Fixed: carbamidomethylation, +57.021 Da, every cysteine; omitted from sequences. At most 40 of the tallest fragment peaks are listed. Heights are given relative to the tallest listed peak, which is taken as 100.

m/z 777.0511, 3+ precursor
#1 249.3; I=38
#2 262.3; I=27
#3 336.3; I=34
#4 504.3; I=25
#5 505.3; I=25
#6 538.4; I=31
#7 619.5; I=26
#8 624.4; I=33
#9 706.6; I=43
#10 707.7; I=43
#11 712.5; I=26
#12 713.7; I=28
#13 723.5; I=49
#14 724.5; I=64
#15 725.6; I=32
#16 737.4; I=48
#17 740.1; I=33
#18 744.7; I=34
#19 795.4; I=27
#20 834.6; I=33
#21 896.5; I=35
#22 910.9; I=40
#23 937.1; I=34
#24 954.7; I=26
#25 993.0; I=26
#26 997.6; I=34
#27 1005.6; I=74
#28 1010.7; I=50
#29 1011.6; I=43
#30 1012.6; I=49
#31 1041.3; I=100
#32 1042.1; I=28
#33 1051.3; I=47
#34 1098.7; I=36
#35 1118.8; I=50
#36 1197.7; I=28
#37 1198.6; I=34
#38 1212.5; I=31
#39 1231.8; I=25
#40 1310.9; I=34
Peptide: [-17.0265]-QHSSSNMVIMLIGNKSDLESR
Confidence: high
Molecular formula: C96H161N29O34S2
Theoretical neutral mass: 2328.1202 Da
Error: +4.8 ppm
Explained intensity: 44%
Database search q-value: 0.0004
Protein: RAB2B, member RAS onco family (RAB2B, A0A8D0MP41)
Residues: 106-126
Residues the ladder does not order: Q1-H2, M7-M10, G13-N14, L18-E19, S20-R21
Fragment ions:
ion	m/z
y19^2	1041.3
y9	1005.6
y10	1118.8
b7-H2O	737.4
y6	706.6
y16^2	910.9
b2	249.3
b10	1098.7
y18^2	997.6
b3	336.3
b6	624.4
y7	834.6
y2	262.3
y5	619.5
y4	504.3
y11	1231.8

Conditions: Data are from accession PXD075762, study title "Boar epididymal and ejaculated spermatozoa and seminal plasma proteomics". Source organism: Sus scrofa domesticus. Conditions of this sample: strain: Pietrain; material: epididymal spermatozoa; health: mature fertile; fraction: gel band 14; extract: SDS extraction, SDS-PAGE in-gel tryptic digest. Enzyme: trypsin. Acquisition: CID on LTQ Orbitrap Velos. Low-resolution MS/MS; allow 0.5 m/z on fragment masses.